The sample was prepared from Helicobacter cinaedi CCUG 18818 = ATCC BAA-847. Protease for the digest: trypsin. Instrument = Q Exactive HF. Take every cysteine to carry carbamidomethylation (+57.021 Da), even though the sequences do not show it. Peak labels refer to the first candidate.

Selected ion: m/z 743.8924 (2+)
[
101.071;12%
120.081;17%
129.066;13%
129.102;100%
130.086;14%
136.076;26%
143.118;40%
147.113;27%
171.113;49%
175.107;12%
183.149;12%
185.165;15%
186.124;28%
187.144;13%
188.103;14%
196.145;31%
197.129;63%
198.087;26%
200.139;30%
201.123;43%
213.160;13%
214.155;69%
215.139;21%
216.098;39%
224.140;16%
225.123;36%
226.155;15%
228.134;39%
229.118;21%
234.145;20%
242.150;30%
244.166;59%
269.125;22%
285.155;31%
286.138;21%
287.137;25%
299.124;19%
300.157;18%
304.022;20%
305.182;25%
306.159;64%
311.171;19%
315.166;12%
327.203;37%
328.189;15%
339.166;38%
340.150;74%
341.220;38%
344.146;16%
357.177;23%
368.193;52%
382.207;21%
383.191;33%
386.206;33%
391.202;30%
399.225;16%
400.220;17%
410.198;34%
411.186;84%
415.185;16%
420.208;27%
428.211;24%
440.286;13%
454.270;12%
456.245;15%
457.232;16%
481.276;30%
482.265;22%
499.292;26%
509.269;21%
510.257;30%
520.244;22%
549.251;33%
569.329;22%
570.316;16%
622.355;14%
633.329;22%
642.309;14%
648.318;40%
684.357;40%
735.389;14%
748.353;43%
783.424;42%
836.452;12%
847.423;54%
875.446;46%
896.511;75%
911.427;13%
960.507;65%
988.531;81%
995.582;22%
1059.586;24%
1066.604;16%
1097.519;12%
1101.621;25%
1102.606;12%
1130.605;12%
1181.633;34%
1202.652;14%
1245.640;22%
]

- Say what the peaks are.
  101.071	a1+
129.102	y1-H2O+
130.086	y1-NH3+
147.113	y1+
214.155	a2+
224.140	b2-H2O+
225.123	b2-NH3+
226.155	y2-H2O+
242.150	b2+
244.166	y2+
286.138	internal-DAV
300.157	internal-LDA
327.203	y3-CH4SO+
328.189	internal-LVD
339.166	b3-H2O+
340.150	b3-NH3+
357.177	b3+
391.202	y3+
399.225	internal-LDAV
400.220	a4+
411.186	b4-NH3+
428.211	b4+
456.245	y4-CH4SO+
457.232	internal-VDIE
509.269	b5-H2O+
510.257	b5-NH3+
520.244	y4+
569.329	y5-CH4SO+
622.355	b6-H2O+
633.329	y5+
684.357	y6-CH4SO+
748.353	y6+
783.424	y7-CH4SO+
836.452	b8-H2O+
847.423	y7+
896.511	y8-CH4SO+
960.507	y8+
995.582	y9-CH4SO+
1130.605	y10+
1245.640	y11+

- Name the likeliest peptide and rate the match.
  QLDAVLVDIEM(ox)PK 99%
Looks chimeric with: VANTIINIVEDAKS [z=2] - b2+ 171.113, y2+ 234.145, b3+ 285.155, y3+ 305.182, b4+ 386.206, y4+ 420.208, y5+ 549.251, y6+ 648.318, y8+ 875.446, y9+ 988.531, y10+ 1101.621